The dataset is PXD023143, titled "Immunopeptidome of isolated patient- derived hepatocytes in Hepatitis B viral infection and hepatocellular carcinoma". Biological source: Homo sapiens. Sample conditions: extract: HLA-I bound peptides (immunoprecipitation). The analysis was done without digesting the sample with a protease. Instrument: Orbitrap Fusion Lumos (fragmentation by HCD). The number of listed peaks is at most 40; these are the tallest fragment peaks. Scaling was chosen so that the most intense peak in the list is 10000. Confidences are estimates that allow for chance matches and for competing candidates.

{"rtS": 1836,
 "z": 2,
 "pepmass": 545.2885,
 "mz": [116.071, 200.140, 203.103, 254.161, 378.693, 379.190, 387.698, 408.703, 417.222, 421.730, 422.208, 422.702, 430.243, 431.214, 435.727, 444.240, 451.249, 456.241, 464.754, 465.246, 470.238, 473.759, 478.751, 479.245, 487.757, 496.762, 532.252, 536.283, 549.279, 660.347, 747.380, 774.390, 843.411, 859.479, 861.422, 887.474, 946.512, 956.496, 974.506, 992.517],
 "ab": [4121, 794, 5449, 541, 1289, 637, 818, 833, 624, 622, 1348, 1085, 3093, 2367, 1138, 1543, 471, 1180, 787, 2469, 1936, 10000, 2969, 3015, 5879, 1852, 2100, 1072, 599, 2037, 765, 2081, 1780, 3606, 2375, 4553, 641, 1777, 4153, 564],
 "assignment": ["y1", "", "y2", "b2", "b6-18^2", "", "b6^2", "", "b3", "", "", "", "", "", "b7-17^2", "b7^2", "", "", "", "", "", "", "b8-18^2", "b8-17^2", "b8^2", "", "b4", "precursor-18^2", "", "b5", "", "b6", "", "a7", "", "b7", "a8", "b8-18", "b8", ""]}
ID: RPYDKNISP
Estimated confidence: 99%
Modifications: none; Chemical formula: C48H76N14O15; Monoisotopic mass: 1088.5615 Da; Bond coverage: 7 of 8; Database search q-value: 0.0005; Protein: Stearoyl-CoA desaturase (SCD, O00767); Residues: 274-282; Taxon: Homo sapiens; Order taken from the database: R1-P2